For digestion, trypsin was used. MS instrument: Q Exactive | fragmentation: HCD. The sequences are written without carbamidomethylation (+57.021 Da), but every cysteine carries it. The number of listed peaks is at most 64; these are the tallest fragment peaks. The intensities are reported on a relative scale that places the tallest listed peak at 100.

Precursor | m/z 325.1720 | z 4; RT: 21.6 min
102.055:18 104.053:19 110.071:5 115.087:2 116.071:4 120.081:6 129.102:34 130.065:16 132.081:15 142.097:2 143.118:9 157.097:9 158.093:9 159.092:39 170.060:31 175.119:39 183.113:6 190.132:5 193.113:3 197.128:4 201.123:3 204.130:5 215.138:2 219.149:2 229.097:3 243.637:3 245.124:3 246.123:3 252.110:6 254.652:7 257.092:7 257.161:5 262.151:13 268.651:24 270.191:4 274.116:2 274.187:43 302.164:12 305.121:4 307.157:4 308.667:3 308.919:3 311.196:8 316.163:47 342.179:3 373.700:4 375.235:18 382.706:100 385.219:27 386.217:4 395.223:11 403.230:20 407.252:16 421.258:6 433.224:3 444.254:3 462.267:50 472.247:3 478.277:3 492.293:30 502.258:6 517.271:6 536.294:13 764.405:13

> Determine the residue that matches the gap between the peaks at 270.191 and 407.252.
A difference of 137.061 is observed; it matches histidine (H), residue mass 137.059.

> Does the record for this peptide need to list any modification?
None to report.

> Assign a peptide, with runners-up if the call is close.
{"RLHELDMEVR": "very high, 99%"}

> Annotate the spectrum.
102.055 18 immonium E
104.053 19 immonium M
110.071 5 immonium H
115.087 2 n/a
116.071 4 n/a
120.081 6 n/a
129.102 34 n/a
130.065 16 n/a
132.081 15 n/a
142.097 2 n/a
143.118 9 n/a
157.097 9 n/a
158.093 9 y1-17
159.092 39 n/a
170.060 31 n/a
175.119 39 y1
183.113 6 n/a
190.132 5 n/a
193.113 3 y3-18^2
197.128 4 n/a
201.123 3 n/a
204.130 5 b3^2
215.138 2 n/a
219.149 2 n/a
229.097 3 n/a
243.637 3 n/a
245.124 3 n/a
246.123 3 n/a
252.110 6 n/a
254.652 7 n/a
257.092 7 n/a
257.161 5 y2-17
262.151 13 n/a
268.651 24 b4^2
270.191 4 b2
274.116 2 n/a
274.187 43 y2
302.164 12 n/a
305.121 4 n/a
307.157 4 n/a
308.667 3 n/a
308.919 3 n/a
311.196 8 n/a
316.163 47 n/a
342.179 3 n/a
373.700 4 b6-18^2
375.235 18 n/a
382.706 100 b6^2
385.219 27 y3-18
386.217 4 n/a
395.223 11 n/a
403.230 20 y3
407.252 16 b3
421.258 6 n/a
433.224 3 p^3
444.254 3 n/a
462.267 50 n/a
472.247 3 n/a
478.277 3 n/a
492.293 30 n/a
502.258 6 n/a
517.271 6 n/a
536.294 13 b4
764.405 13 b6

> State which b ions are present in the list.
b2, b3, b4 and b6.